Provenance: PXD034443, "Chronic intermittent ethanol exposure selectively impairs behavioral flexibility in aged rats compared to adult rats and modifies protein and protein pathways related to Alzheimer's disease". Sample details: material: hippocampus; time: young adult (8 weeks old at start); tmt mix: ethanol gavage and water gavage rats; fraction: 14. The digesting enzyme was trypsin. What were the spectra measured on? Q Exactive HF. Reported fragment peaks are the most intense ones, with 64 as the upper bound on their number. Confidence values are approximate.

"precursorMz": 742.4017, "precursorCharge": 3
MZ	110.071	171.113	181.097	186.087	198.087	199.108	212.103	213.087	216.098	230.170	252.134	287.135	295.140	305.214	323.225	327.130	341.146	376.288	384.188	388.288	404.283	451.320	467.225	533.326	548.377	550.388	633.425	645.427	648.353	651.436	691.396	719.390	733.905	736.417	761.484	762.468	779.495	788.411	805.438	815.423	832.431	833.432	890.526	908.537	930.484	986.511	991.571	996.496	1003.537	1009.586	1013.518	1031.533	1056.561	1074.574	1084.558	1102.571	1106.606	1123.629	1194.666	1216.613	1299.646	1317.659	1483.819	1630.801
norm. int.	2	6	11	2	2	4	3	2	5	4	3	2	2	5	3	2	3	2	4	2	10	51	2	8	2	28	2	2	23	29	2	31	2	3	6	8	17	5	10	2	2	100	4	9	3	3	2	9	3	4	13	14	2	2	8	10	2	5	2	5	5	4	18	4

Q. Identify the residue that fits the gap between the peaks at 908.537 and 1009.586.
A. The peaks are 101.049 apart, matching threonine (T) with residue mass 101.048.

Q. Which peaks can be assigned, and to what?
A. 451.320 y1 +K[+304.2071], 550.388 y2 +V, 651.436 y3 +T, 779.495 y4 +Q, 908.537 y5 +E, 1009.586 y6 +T, 1123.629 y7 +N, 1194.666 y8 +A, 404.283 b1 +[+304.2071]-V, 533.326 b2 +E, 648.353 b3 +N[+0.9840], 719.390 b4 +A, 833.432 b5 +N, 930.484 b6 +P, 1031.533 b7 +T, 1102.571 b8 +A, 1216.613 b9 +N, 1317.659 b10 +T, 633.425 y3-H2O, 761.484 y4-H2O, 762.468 y4-NH3, 890.526 y5-H2O, 991.571 y6-H2O, 1106.606 y7-NH3, 815.423 b5-H2O, 1013.518 b7-H2O, 1084.558 b8-H2O, 1299.646 b10-H2O, 376.288 a1, 691.396 a4, 805.438 a5, 1003.537 a7, 1074.574 a8, 171.113 internal PT-CO, 181.097 internal PT-H2O, 186.087 internal AN, 198.087 internal NT-H2O, 199.108 internal PT, 212.103 internal NP, 216.098 internal NT, 287.135 internal TAN, 384.188 internal ANPT, 305.214 tag ion

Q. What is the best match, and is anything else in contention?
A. [+304.2071]-VEN[+0.9840]ANPTANTEQTVK[+304.2071]
Certainty: 99%
Other contenders: none found

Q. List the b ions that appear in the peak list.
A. b1, b2, b3, b4, b5, b6, b7, b8, b9 and b10.

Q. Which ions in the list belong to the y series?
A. y1, y2, y3, y4, y5, y6, y7 and y8.

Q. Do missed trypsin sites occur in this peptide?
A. No site was missed.